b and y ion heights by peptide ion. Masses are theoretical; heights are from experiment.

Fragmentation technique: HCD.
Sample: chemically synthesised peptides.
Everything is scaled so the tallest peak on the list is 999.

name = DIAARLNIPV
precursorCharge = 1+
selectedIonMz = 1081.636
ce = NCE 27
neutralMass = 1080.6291
|| MZ || int || ion ||
|| 966.609 || 999 || y9 ||
|| 867.505 || 263 || b8 ||
|| 527.294 || 160 || b5 ||
|| 328.223 || 71 || y3 ||
|| 300.155 || 32 || b3 ||
|| 215.139 || 36 || y2 ||
END

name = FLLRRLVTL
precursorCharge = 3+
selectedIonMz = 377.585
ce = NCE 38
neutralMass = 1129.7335
|| MZ || int || ion ||
|| 492.340 || 263 || y8++ ||
|| 435.798 || 899 || y7++ ||
|| 400.269 || 105 || b6++ ||
|| 379.256 || 208 || y6++ ||
|| 343.727 || 999 || b5++ ||
|| 261.160 || 184 || b2 ||
|| 132.102 || 470 || y1 ||
END

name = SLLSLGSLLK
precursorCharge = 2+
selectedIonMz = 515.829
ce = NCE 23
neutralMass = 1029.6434
|| MZ || int || ion ||
|| 884.545 || 16 || b9 ||
|| 830.535 || 999 || y8 ||
|| 771.461 || 9 || b8 ||
|| 717.451 || 847 || y7 ||
|| 630.419 || 366 || y6 ||
|| 571.345 || 12 || b6 ||
|| 517.334 || 509 || y5 ||
|| 514.324 || 81 || b5 ||
|| 472.313 || 27 || y9++ ||
|| 460.313 || 25 || y4 ||
|| 415.771 || 241 || y8++ ||
|| 401.239 || 146 || b4 ||
|| 314.207 || 229 || b3 ||
|| 260.197 || 21 || y2 ||
|| 201.123 || 697 || b2 ||
|| 147.113 || 47 || y1 ||
END

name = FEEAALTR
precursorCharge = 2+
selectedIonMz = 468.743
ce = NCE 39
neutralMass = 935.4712
|| MZ || int || ion ||
|| 789.410 || 244 || y7 ||
|| 660.367 || 638 || y6 ||
|| 531.325 || 275 || y5 ||
|| 460.288 || 180 || y4 ||
|| 389.251 || 86 || y3 ||
|| 277.118 || 268 || b2 ||
|| 276.167 || 147 || y2 ||
|| 175.119 || 999 || y1 ||
END

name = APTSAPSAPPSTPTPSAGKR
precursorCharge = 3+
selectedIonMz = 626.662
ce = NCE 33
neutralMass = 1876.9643
|| MZ || int || ion ||
|| 1195.643 || 89 || y12 ||
|| 1098.590 || 194 || y11 ||
|| 1065.521 || 60 || b12 ||
|| 1001.537 || 107 || y10 ||
|| 964.473 || 52 || b11 ||
|| 914.505 || 77 || y9 ||
|| 855.444 || 45 || y18++ ||
|| 852.434 || 23 || b19++ ||
|| 813.458 || 862 || y8 ||
|| 804.921 || 22 || y17++ ||
|| 780.389 || 45 || b9 ||
|| 725.886 || 238 || y15++ ||
|| 716.405 || 133 || y7 ||
|| 683.336 || 543 || b8 ||
|| 677.360 || 28 || y14++ ||
|| 633.844 || 59 || y13++ ||
|| 615.357 || 834 || y6 ||
|| 612.299 || 114 || b7 ||
|| 598.325 || 999 || y12++ ||
|| 549.799 || 82 || y11++ ||
|| 525.267 || 23 || b6 ||
|| 518.305 || 65 || y5 ||
|| 501.272 || 25 || y10++ ||
|| 457.756 || 78 || y9++ ||
|| 431.272 || 39 || y4 ||
|| 428.214 || 243 || b5 ||
|| 407.233 || 208 || y8++ ||
|| 360.235 || 31 || y3 ||
|| 358.706 || 63 || y7++ ||
|| 357.177 || 135 || b4 ||
|| 308.182 || 377 || y6++ ||
|| 270.145 || 111 || b3 ||
|| 175.119 || 190 || y1 ||
|| 169.097 || 186 || b2 ||
END

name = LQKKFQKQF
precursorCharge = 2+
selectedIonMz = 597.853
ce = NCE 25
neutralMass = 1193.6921
|| MZ || int || ion ||
|| 953.557 || 482 || y7 ||
|| 901.562 || 343 || b7 ||
|| 825.462 || 248 || y6 ||
|| 773.467 || 202 || b6 ||
|| 541.311 || 233 || y8++ ||
|| 515.314 || 999 || b8++ ||
|| 477.282 || 202 || y7++ ||
|| 451.285 || 87 || b7++ ||
|| 422.240 || 108 || y3 ||
|| 294.145 || 194 || y2 ||
|| 242.150 || 321 || b2 ||
END

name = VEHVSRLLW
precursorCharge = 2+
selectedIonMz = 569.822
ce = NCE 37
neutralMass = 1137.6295
|| MZ || int || ion ||
|| 1039.568 || 72 || y8 ||
|| 910.526 || 462 || y7 ||
|| 773.467 || 999 || y6 ||
|| 708.379 || 55 || b6 ||
|| 674.398 || 838 || y5 ||
|| 455.767 || 502 || y7++ ||
|| 411.235 || 40 || b7++ ||
|| 366.177 || 362 || b3 ||
|| 354.693 || 208 || b6++ ||
|| 318.181 || 59 || y2 ||
|| 229.118 || 64 || b2 ||
|| 205.097 || 279 || y1 ||
END

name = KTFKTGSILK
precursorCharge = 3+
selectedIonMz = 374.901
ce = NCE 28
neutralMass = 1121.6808
|| MZ || int || ion ||
|| 893.545 || 39 || y8 ||
|| 863.499 || 137 || b8 ||
|| 750.414 || 48 || b7 ||
|| 746.477 || 587 || y7 ||
|| 618.382 || 999 || y6 ||
|| 606.361 || 57 || b5 ||
|| 517.334 || 630 || y5 ||
|| 505.313 || 144 || b4 ||
|| 497.800 || 701 || y9++ ||
|| 488.795 || 253 || b9++ ||
|| 460.313 || 166 || y4 ||
|| 447.276 || 200 || y8++ ||
|| 432.253 || 114 || b8++ ||
|| 377.218 || 145 || b3 ||
|| 375.711 || 31 || b7++ ||
|| 373.742 || 240 || y7++ ||
|| 373.281 || 104 || y3 ||
|| 332.195 || 22 || b6++ ||
|| 309.695 || 63 || y6++ ||
|| 303.684 || 24 || b5++ ||
|| 260.197 || 443 || y2 ||
|| 253.160 || 12 || b4++ ||
|| 230.150 || 54 || b2 ||
|| 147.113 || 703 || y1 ||
END

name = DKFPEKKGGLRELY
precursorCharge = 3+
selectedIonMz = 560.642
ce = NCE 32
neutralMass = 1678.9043
|| MZ || int || ion ||
|| 1192.668 || 24 || y10 ||
|| 1063.626 || 44 || y9 ||
|| 935.531 || 157 || y8 ||
|| 807.436 || 411 || y7 ||
|| 750.414 || 72 || y6 ||
|| 749.922 || 18 || b13++ ||
|| 745.388 || 9 || b6 ||
|| 718.898 || 721 || y12++ ||
|| 693.393 || 18 || y5 ||
|| 693.380 || 18 || b12++ ||
|| 645.364 || 999 || y11++ ||
|| 628.859 || 30 || b11++ ||
|| 617.293 || 18 || b5 ||
|| 596.838 || 63 || y10++ ||
|| 580.309 || 18 || y4 ||
|| 532.317 || 246 || y9++ ||
|| 468.269 || 93 || y8++ ||
|| 437.245 || 17 || b7++ ||
|| 391.198 || 228 || b3 ||
|| 295.165 || 9 || y2 ||
|| 244.129 || 245 || b2 ||
|| 182.081 || 70 || y1 ||
END

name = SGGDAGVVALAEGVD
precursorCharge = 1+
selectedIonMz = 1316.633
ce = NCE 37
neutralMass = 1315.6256
|| MZ || int || ion ||
|| 714.342 || 249 || b9 ||
|| 643.305 || 270 || b8 ||
|| 544.236 || 999 || b7 ||
|| 445.168 || 840 || b6 ||
|| 388.146 || 430 || b5 ||
|| 317.109 || 698 || b4 ||
|| 233.113 || 79 || y2 ||
|| 202.082 || 157 || b3 ||
|| 145.061 || 130 || b2 ||
END

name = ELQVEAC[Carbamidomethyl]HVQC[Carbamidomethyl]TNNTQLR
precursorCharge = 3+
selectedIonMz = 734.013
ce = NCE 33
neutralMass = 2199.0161
|| MZ || int || ion ||
|| 1370.659 || 160 || y11 ||
|| 1233.600 || 479 || y10 ||
|| 1134.532 || 999 || y9 ||
|| 1006.473 || 562 || y8 ||
|| 979.452 || 133 || y16++ ||
|| 915.423 || 614 || y15++ ||
|| 865.888 || 618 || y14++ ||
|| 846.443 || 326 || y7 ||
|| 801.367 || 339 || y13++ ||
|| 765.849 || 267 || y12++ ||
|| 745.395 || 327 || y6 ||
|| 685.833 || 479 || y11++ ||
|| 631.352 || 209 || y5 ||
|| 517.309 || 166 || y4 ||
|| 470.261 || 41 || b4 ||
|| 416.262 || 96 || y3 ||
|| 371.193 || 286 || b3 ||
|| 288.203 || 106 || y2 ||
|| 243.134 || 159 || b2 ||
|| 175.119 || 221 || y1 ||
END